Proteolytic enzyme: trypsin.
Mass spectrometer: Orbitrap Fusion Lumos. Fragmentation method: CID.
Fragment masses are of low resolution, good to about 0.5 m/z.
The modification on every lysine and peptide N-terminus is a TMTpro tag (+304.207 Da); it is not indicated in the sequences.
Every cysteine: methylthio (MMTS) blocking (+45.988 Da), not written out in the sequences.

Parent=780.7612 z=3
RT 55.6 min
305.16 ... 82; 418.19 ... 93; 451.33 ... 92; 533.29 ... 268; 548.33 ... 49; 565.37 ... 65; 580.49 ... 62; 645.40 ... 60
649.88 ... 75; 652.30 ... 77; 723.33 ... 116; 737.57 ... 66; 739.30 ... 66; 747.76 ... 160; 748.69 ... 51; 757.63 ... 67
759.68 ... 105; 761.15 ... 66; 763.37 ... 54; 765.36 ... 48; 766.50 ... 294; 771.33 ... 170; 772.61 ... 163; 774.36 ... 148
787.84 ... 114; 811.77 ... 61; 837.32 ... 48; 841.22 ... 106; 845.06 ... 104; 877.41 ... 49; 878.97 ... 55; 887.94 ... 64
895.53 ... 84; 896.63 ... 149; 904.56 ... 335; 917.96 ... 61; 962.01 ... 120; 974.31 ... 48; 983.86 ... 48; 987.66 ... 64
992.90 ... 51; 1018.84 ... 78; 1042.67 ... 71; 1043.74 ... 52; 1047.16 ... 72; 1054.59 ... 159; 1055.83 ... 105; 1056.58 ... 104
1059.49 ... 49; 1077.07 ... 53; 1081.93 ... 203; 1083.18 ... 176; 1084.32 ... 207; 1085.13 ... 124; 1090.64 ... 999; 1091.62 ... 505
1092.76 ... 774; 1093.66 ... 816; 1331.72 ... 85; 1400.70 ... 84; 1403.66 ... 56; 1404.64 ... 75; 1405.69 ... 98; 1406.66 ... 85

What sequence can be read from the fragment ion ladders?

Charge 3+ and m/z 780.7612 put the neutral mass of the precursor at 2339.262 Da.

y fragments, read from the C-terminus, starting with one water and one proton (19.018):
y1 451.33: +432.31 = K(+304.21)
y2 565.37: +114.04 = N
y3 652.30: +86.93 = S
y4 766.50: +114.20 = N
y5 895.53: +129.03 = E
y6 1042.67: +147.14 = F
Delta mass, final y ion to intact peptide (MH+): 1297.60 = a stretch of undetermined residues

Reading the b ions from the N-terminus, with a proton (1.007) as the start:
b1 418.19: +417.18 = L/I with the terminal +304.21
b2 533.29: +115.10 = D

From b 533.29, y 1042.67 and the neutral mass: 765.32 = a stretch of undetermined residues

The steps fix LD[765.32]FENSNK, where a mass stands for residues that they leave open. Leu and Ile weigh the same, so both are written L.

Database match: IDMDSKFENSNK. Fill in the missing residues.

The gap of 765.32 is MDSK(+304.21), calculated 765.402.
Peptide mass: 2339.261 Da (calculated).

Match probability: 0.99
Labelled peaks:
b1+: 418.19
y1+: 451.33
b2+: 533.29
y2-NH3+: 548.33
y2+: 565.37
b6++: 649.88
y3+: 652.30
b7++: 723.33
y4+: 766.50
y8-H2O++: 772.61
b8++: 787.84
b9++: 845.06
y5-H2O+: 877.41
y5+: 895.53
y10++: 904.56
y11++: 962.01
y6+: 1042.67
y6+ iso1: 1043.74